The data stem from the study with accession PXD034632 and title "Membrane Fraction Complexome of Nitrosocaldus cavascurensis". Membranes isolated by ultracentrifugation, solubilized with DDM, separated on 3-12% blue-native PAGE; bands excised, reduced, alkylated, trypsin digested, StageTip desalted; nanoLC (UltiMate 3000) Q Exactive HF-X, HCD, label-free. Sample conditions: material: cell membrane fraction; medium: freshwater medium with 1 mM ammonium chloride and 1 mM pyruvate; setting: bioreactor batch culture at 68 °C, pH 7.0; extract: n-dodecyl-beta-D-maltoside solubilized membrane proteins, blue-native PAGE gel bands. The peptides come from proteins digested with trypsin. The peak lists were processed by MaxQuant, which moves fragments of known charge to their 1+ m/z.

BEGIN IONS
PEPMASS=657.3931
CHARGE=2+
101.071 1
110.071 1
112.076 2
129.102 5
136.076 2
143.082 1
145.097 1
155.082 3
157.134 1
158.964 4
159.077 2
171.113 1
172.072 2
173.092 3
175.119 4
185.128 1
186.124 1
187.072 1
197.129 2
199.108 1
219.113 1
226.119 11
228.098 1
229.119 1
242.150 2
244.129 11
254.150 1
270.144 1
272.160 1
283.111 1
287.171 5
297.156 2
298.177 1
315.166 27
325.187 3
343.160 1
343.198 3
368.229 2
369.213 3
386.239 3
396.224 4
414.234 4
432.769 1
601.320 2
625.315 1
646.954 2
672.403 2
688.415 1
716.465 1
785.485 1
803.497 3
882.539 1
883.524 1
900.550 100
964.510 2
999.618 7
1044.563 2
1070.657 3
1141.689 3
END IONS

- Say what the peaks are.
  m/z 175.12: y1
m/z 716.47: y6
m/z 803.50: y7
m/z 900.55: y8
m/z 999.62: y9
m/z 1070.66: y10
m/z 1141.69: y11
m/z 173.09: b2
m/z 244.13: b3
m/z 315.17: b4
m/z 414.23: b5
m/z 785.49: y7-H2O
m/z 882.54: y8-H2O
m/z 883.52: y8-NH3
m/z 155.08: b2-H2O
m/z 226.12: b3-H2O
m/z 297.16: b4-H2O
m/z 396.22: b5-H2O
m/z 145.10: a2
m/z 287.17: a4
m/z 386.24: a5
m/z 143.08: int. AA
m/z 171.11: int. AV
m/z 197.13: int. VP
m/z 242.15: int. AAV
m/z 343.20: int. TAAV

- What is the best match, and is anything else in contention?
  {"ATAAVPSTTILLR": "confident"}

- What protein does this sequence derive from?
  Putative adhesin (NCAV_1344, A0A2K5AS86), residues 462 to 474.